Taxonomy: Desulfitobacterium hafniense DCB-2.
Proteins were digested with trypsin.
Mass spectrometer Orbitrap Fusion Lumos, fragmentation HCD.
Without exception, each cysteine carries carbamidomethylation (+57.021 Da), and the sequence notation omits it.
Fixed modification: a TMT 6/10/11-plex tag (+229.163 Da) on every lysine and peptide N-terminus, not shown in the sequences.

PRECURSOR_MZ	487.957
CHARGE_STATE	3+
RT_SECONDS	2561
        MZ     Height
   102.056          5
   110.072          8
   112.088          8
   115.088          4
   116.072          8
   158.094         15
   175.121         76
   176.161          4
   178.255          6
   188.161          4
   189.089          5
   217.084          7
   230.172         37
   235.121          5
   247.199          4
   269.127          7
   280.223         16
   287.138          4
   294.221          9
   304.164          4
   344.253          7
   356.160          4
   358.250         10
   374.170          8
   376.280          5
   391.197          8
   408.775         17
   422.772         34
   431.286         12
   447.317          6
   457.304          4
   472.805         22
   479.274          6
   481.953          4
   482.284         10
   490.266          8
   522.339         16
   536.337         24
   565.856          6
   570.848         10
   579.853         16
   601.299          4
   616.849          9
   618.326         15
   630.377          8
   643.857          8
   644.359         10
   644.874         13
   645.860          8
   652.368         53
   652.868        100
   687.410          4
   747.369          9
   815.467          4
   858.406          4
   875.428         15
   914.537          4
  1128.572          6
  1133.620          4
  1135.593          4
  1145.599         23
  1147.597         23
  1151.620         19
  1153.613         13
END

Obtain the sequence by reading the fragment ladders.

For the precursor at m/z 487.957 in charge state 3+, the neutral mass is 1460.849 Da.

y ions read from the C-terminal end; the starting point is water plus a proton (19.018):
y1 175.121: +156.103 = R
y2 304.164: +129.043 = E
y3 391.197: +87.033 = S
y4 490.266: +99.069 = V
y5 618.326: +128.060 = Q
y6 747.369: +129.043 = E
y7 875.428: +128.059 = Q
The whole peptide (MH+) lies 586.43 above the last y ion, matching K(+229.16) with the terminal +229.16

We match the spectrum to KQEQVSER, calculated mass 1460.835 Da.

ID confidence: very strong
Fragment annotation: 102.056 imm E; 112.088 imm R-NH3; 158.094 y1-NH3; 175.121 y1; 230.172 cleaved tag; 287.138 y2-NH3; 294.221 b1^2+; 304.164 y2; 358.250 b2^2+; 374.170 y3-NH3; 391.197 y3; 422.772 b3^2+; 481.953 precursor-H2O^3+; 482.284 precursor-NH3^3+; 490.266 y4; 536.337 b5^2+; 570.848 b6-H2O^2+; 579.853 b6^2+; 601.299 y5-NH3; 618.326 y5; 747.369 y6; 858.406 y7-NH3; 875.428 y7